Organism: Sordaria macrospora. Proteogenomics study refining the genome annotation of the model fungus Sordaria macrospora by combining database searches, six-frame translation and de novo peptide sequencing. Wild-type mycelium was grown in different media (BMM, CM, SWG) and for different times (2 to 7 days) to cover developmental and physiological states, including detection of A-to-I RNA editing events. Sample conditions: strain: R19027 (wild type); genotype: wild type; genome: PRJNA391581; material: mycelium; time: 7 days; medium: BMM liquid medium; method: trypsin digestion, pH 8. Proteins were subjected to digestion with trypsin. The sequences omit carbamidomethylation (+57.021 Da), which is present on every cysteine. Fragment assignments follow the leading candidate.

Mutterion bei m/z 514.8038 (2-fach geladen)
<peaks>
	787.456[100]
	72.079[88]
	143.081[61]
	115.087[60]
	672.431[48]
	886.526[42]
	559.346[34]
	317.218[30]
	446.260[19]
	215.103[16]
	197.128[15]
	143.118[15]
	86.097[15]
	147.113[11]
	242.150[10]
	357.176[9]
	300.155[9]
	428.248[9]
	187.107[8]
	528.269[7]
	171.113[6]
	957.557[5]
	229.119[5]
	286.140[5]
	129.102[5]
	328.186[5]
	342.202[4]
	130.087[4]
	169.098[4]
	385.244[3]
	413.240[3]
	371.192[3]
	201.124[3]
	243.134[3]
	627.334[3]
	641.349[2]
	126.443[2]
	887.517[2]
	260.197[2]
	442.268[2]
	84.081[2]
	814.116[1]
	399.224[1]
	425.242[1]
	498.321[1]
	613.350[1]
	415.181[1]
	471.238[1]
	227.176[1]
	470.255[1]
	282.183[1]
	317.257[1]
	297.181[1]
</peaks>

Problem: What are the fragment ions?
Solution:
  147.113 y1 +K
  260.197 y2 +L
  317.218 y3 +G
  446.260 y4 +E
  559.346 y5 +L
  672.431 y6 +I
  787.456 y7 +D
  886.526 y8 +V
  957.557 y9 +A
  143.081 b2 +AA
  242.150 b3 +V
  357.176 b4 +D
  129.102 y1-H2O
  130.087 y1-NH3
  428.248 y4-H2O
  115.087 a2
  143.118 int(AV-CO)
  171.113 int(AV)
  187.107 int(VD-CO)
  201.124 int(DI-CO)
  215.103 int(VD)
  227.176 int(IL)
  229.119 int(DI)
  243.134 int(LE)
  286.140 int(AVD)
  300.155 int(LEG)
  328.186 int(VDI)
  342.202 int(DIL)
  399.224 int(AVDI)
  413.240 int(ILEG)
  72.079 immonium V
  84.081 immonium K-NH3
  86.097 immonium L/I

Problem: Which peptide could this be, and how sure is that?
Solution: AAVDILEGLK 0.99

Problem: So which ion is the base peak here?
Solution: Peak m/z 787.456 -> y7: the last 7 residues (DILEGLK), charge 1+.

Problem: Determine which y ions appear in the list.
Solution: y1, y2, y3, y4, y5, y6, y7, y8 and y9.

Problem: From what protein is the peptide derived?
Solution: Glucose-methanol-choline oxidoreductase N-terminal domain-containing protein (SMACR_05626, A0A8S8ZNN4), residues 643 to 652.

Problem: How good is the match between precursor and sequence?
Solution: The calculated m/z comes out at 514.8030, for an error of +1.6 ppm.